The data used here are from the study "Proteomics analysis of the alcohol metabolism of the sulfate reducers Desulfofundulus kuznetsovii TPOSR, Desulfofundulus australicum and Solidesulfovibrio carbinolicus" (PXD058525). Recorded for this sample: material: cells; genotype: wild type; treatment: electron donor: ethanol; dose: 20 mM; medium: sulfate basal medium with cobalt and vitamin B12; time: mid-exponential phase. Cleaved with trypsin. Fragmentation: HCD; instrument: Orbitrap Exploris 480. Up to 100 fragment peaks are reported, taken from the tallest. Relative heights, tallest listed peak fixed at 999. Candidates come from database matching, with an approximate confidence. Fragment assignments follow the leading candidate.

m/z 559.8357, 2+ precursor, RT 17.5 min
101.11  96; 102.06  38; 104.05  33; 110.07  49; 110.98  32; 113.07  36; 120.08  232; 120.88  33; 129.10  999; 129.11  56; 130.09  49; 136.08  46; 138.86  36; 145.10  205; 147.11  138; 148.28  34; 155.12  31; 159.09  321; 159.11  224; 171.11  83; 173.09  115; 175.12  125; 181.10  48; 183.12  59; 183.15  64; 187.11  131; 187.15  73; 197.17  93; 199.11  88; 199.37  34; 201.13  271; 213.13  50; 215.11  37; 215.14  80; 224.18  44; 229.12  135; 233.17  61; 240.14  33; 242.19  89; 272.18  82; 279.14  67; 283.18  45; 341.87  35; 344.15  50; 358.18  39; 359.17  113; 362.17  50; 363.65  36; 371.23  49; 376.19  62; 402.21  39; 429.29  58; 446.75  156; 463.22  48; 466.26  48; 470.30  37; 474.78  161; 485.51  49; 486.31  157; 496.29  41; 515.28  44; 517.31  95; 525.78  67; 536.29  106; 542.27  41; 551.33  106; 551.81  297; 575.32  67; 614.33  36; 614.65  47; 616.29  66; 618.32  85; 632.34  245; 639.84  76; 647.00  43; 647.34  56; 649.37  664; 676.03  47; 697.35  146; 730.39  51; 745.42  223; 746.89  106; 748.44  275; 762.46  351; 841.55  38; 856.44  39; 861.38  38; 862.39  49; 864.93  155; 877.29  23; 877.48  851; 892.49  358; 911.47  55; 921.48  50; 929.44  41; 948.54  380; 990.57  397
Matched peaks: y(2) +PY (279.14) | y(4) +TR (536.29) | y(5) +I (649.37) | y(6) +V (748.44) | y(7) +E (877.48) | y(8) +I (990.57) | b(2) +KI (242.19) | b(3) +E (371.23) | b(4) +V (470.30) | y(5)-NH3 (632.34) | b(2)-H2O (224.18) | a(1) (101.11) | prec-NH3 2+ (551.33) | immonium E (102.06) | immonium R (129.11) | immonium Y (136.08)
Ranked matches:
1) KIEVITRPY (almost certain)
Mods: none
Elemental formula: C52H87N13O14
Precursor error: +6.5 ppm
Bonds covered: 6 of 8
Termini: one end was not made by the enzyme